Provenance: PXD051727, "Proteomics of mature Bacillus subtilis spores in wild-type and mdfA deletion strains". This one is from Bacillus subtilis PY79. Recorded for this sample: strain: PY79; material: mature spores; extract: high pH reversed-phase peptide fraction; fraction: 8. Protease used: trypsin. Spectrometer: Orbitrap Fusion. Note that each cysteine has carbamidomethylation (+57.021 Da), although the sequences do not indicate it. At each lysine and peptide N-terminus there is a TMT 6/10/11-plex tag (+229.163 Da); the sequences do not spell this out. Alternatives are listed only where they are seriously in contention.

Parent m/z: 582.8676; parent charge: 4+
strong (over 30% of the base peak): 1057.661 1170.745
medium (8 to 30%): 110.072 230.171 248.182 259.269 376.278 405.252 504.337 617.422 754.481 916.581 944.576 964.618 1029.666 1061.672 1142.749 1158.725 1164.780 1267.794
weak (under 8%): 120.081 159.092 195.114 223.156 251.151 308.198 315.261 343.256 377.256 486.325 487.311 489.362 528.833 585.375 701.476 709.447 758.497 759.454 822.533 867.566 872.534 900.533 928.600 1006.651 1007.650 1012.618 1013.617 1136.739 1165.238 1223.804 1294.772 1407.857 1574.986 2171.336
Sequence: NKGWLIPPPLHLQK
Confidence: 99%
Mods: only the fixed ones | Error: -1.6 ppm | Protein: Uncharacterized protein YvdQ (yvdQ, O06998) | Taxon: Bacillus subtilis | Order not fixed by the main ion series: N1-K2
Fragment annotation:
1170.75: b6
1057.66: b5
944.58: b4
617.42: y3
504.34: y2
110.07: immonium H
754.48: y4
1061.67: y7
376.28: y1
1267.79: b7
1029.67: a5
230.17: tag ion
1142.75: a6
916.58: a4
1158.73: y8
405.25: internal IPPP
964.62: y6
487.31: y2-NH3
758.50: b3
867.57: y5
308.20: internal IPP
251.15: internal LH
223.16: internal LH-CO
1574.99: b10
195.11: internal PP
486.33: y2-H2O
159.09: immonium W
701.48: b2